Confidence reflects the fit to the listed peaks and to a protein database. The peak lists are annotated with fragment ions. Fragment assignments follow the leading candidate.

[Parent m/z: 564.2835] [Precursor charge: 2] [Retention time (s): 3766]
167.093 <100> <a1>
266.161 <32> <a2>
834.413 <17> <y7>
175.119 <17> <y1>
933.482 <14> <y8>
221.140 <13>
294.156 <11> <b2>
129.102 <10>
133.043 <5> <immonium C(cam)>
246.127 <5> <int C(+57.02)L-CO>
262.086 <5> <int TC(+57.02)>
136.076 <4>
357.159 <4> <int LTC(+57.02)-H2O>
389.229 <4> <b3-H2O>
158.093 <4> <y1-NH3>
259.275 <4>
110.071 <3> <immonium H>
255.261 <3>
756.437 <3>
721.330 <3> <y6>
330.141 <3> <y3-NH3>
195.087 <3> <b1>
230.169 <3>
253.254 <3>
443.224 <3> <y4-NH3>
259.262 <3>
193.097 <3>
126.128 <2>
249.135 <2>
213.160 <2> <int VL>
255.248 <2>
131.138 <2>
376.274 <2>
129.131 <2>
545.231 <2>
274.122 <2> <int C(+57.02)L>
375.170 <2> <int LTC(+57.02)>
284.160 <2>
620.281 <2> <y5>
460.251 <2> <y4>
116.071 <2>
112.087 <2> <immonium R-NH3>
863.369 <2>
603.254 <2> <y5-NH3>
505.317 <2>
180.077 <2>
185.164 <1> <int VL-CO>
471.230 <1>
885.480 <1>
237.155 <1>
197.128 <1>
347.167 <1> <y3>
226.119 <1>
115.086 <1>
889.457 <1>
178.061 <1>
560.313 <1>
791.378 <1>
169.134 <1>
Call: (+57.02)-HVLTC(+57.02)LGDR, low, 60%; else H(+57.02)VLTC(+57.02)LGDR, very low, 30%
The fragments leave the site open.
Precursor neutral mass: 1126.552 Da

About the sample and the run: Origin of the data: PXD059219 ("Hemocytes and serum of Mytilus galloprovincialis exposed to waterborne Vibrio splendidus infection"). The specimen is from Mytilus galloprovincialis. Recorded for this sample: run type: fraction series; material: hemocytes; tmt mix: 5 control and 5 Vibrio splendidus infected pools; fraction: high pH fraction 1. Proteins were cut into peptides with trypsin. These spectra were measured on LTQ Orbitrap Elite.